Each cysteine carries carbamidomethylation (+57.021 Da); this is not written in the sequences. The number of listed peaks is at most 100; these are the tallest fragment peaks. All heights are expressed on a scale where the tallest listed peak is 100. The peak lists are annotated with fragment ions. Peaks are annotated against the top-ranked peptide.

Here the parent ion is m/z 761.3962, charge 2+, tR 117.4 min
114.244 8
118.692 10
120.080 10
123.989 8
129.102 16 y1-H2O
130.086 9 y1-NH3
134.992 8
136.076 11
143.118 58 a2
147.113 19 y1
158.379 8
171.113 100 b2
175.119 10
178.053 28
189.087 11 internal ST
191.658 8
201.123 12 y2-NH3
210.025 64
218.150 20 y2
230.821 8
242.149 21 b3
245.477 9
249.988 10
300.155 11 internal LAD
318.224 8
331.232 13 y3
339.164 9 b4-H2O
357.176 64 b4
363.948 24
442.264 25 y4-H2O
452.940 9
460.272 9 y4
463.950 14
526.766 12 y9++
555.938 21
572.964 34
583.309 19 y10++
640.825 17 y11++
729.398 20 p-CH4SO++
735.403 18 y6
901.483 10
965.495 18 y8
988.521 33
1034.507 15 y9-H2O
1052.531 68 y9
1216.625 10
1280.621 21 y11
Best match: GLADISTEM[Oxidation]KELAK, 99%
Chemical formula: C64H112N16O24S; Theoretical neutral mass: 1520.7756 Da; Mass error: +1.5 ppm; Intensity explained: 62%; Observed mass: 1520.778 Da; Residues whose order the peaks leave open: G1-L2, T7-E8, M9-K10

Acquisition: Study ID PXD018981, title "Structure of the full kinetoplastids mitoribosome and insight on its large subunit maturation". The study's record names Leishmania tarentolae and Trypanosoma cruzi cruzi. Cryo-EM study of mitoribosomes purified from the kinetoplastid parasites Leishmania tarentolae and Trypanosoma cruzi. Proteomics of the purified mitoribosome samples identifies their protein composition. The two species are analysed separately, without a treatment comparison. The digestion used trypsin. Source instrument: Q Exactive.